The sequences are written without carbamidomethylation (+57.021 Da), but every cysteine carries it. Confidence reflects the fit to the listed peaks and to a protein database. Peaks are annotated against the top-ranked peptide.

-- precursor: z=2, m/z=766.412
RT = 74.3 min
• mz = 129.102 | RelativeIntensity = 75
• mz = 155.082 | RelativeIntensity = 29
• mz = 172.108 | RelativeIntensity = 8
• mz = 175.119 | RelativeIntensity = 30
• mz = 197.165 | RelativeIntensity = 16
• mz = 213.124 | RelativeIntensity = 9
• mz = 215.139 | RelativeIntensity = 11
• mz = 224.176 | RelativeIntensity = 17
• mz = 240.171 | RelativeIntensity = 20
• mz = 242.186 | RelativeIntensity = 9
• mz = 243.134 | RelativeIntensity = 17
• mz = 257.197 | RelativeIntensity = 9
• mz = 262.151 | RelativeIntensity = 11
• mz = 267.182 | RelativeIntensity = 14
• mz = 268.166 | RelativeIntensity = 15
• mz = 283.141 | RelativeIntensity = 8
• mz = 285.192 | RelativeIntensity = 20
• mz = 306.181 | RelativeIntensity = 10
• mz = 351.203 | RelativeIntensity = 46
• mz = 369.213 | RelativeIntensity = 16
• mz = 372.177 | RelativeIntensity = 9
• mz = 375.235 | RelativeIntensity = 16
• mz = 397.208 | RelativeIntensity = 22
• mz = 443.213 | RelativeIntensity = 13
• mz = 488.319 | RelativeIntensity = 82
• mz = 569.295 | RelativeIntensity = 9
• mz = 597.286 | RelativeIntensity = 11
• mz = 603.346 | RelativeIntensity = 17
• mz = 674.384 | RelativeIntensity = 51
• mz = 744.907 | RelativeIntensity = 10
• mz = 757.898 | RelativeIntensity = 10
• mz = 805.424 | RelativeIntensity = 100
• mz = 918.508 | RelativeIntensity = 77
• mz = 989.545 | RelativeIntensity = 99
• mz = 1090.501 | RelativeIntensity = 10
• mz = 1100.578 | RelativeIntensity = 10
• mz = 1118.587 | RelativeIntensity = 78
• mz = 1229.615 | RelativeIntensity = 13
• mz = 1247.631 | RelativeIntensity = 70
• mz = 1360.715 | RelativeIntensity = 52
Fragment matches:
ion	m/z
y7+	805.42
y9+	989.55
y4+	488.32
y10+	1118.59
y8+	918.51
y11+	1247.63
y12+	1360.72
y6+	674.38
y1+	175.12
b3-NH3+	397.21
b2+	285.19
internal LE	243.13
y5+	603.35
y3+	375.24
b2-NH3+	268.17
b2-H2O+	267.18
internal LEEA	443.21
y11-H2O+	1229.62
b5-NH3+	597.29
internal LE-CO	215.14
y2+	262.15
y10-H2O+	1100.58
prec-NH3++	757.90
a2+	257.20
internal LEE	372.18
b1+	172.11
Possible sequences:
1) [+43.0058]-KLEEALMADILSR (confidence 99%)
Molecular formula: C65H114N18O22S
Calculated mass: 1530.8076 Da
Backbone bonds with an ion: 12 of 12
Source protein: Methyl-CpG-binding domain protein 2 (MBD2, Q9UBB5)
Taxon: Homo sapiens
Observed mass: 1530.809 Da
Residues whose order the peaks leave open: none

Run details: The sample was taken from Homo sapiens. The sample: clinical group: histologically normal; time: adult; material: monocytes; extract: basic reversed-phase peptide fractionation; method: basic reversed-phase fractionation, LTQ Orbitrap Elite; fraction: 24. The peptides result from digestion with trypsin. Frag. method: HCD.